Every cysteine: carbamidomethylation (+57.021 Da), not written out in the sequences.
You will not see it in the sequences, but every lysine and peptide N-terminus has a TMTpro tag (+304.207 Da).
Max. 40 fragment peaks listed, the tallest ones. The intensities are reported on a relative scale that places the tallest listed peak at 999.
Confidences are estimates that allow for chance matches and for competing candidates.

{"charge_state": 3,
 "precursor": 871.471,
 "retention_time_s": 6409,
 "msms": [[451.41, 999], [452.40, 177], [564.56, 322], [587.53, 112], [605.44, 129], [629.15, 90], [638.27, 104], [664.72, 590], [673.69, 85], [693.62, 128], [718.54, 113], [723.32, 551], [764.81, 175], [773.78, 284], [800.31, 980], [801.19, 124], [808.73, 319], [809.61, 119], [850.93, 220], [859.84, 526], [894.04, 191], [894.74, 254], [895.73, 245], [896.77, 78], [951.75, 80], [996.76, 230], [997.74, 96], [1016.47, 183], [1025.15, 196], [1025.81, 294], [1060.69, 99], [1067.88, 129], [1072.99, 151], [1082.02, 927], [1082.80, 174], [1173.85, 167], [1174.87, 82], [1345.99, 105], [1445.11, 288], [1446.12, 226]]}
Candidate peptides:
- GEFTGTYITAVTATSN(deam)EIK 0.90
Calculated mass: 2611.3878 Da
Intensity explained: 85%
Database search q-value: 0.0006
From protein: Avidin (AVD, P02701)
Measured neutral mass: 2611.391 Da
Order not shown by the fragments: G1-Y7
Fragment ions: {"y1": 451.41, "y1+i": 452.40, "y2": 564.56, "b8^2": 587.53, "b9-18^2": 629.15, "b9^2": 638.27, "b10-18^2": 664.72, "b10^2": 673.69, "y3": 693.62, "b11^2": 723.32, "b12-18^2": 764.81, "b12^2": 773.78, "b13-18^2": 800.31, "y4": 808.73, "y4+i": 809.61, "b14-18^2": 850.93, "b14^2": 859.84, "b16-18^2": 951.75, "y6": 996.76, "y6+i": 997.74, "b17-18^2": 1016.47, "b17^2": 1025.15, "b7": 1060.69, "y7": 1067.88, "b18-18^2": 1072.99, "b18^2": 1082.02, "b8": 1173.85, "b8+i": 1174.87, "b10": 1345.99, "b11": 1445.11, "b11+i": 1446.12}

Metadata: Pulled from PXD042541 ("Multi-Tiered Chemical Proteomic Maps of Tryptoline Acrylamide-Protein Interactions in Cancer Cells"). Biological source: Homo sapiens. The study maps protein targets of stereochemically defined, alkyne-tagged tryptoline acrylamide electrophiles (stereoprobes) in human cancer cells. It combines protein-directed and cysteine-directed activity-based protein profiling of compound-treated cells. Each run appears to combine several compound treatments in one multiplexed sample. Proteins were subjected to digestion with trypsin. The fragmentation method was CID. Fragment tolerance: 0.5 m/z.